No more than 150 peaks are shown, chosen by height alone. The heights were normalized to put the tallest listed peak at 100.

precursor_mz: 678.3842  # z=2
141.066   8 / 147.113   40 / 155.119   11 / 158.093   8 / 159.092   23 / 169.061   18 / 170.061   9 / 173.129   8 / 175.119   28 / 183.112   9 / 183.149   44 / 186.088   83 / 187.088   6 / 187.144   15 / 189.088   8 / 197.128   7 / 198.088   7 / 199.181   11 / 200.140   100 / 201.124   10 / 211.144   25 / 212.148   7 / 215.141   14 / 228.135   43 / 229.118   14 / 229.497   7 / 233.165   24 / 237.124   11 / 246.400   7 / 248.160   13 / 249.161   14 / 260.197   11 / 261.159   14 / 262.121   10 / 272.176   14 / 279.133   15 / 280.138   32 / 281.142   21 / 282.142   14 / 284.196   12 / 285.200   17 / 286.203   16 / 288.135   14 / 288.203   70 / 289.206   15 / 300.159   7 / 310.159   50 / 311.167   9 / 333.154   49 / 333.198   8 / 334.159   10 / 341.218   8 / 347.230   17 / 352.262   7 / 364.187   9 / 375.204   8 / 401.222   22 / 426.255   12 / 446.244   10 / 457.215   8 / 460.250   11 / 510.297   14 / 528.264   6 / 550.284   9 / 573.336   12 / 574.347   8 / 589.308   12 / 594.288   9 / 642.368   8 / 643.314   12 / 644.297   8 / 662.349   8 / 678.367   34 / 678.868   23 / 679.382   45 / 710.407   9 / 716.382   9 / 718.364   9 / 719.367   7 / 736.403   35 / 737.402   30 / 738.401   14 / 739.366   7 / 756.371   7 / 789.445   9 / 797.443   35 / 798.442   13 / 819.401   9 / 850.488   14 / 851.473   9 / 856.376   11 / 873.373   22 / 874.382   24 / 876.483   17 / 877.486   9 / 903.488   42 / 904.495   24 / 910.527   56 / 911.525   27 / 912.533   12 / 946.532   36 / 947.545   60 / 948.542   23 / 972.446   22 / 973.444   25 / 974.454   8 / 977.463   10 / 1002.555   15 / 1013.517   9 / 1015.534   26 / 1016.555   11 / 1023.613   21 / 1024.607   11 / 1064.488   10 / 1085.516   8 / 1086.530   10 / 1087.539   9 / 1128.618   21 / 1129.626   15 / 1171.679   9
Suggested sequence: ANFILSSLYVTK, secure
Mods: none; Chemical formula: C64H102N14O18; Precursor error: +3.1 ppm; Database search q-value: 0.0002
Peak labels:
y1	147.113
y2	248.160
y3	347.230
y4	510.297
y6	710.407
y7	797.443
y8	910.527
y9	1023.613
b2	186.088
b3	333.154
b4	446.244
b2-NH3	169.061
a2	158.093
int. SLY	364.187
int. NFI	375.204
b3 iso1	334.159
y7 iso1	798.442
y8 iso1	911.525
y8 iso2	912.533
Likely interfering peptide: IYNHDTEVLPIYLGDLR (3+, m/z 677.69): y1 175.119, y2 288.203, y4 460.250, y5 573.336, y6 736.403, b7 873.373, y8 946.532, b8 972.446

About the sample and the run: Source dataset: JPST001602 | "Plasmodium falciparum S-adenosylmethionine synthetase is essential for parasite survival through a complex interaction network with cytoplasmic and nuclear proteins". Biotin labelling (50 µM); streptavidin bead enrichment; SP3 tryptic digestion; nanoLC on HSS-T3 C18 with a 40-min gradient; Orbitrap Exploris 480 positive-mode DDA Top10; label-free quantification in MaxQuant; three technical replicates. Experimental condition: organism: Plasmodium falciparum; strain: NF54; extract: streptavidin pull-down of biotinylated proteins; method: nanoLC-MS/MS Orbitrap Exploris 480 DDA positive mode. The proteins were cleaved with trypsin. Fragmentation mode: HCD.